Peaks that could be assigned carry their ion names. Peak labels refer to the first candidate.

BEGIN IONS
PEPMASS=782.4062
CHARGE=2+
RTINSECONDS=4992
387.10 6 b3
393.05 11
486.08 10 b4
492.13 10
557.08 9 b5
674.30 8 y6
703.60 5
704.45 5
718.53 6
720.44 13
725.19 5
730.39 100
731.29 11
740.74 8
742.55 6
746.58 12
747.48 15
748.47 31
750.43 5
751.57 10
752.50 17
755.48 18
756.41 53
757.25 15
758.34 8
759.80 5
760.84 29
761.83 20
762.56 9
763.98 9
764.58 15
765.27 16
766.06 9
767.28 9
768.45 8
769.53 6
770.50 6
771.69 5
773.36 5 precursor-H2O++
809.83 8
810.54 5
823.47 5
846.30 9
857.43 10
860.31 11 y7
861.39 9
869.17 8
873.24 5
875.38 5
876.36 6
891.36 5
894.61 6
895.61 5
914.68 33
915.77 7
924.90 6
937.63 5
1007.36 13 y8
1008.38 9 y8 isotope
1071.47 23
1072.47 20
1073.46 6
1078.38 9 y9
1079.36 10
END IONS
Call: [+57.0215]-AEEVAFWTELLAK
Confidence in the match: very weak, 35%
Measured neutral mass: 1562.798 Da

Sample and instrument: Recorded for this sample: material: liver. The proteins were cleaved with trypsin. Fragmentation used: CID. Fragment masses are of low resolution, good to about 0.5 m/z.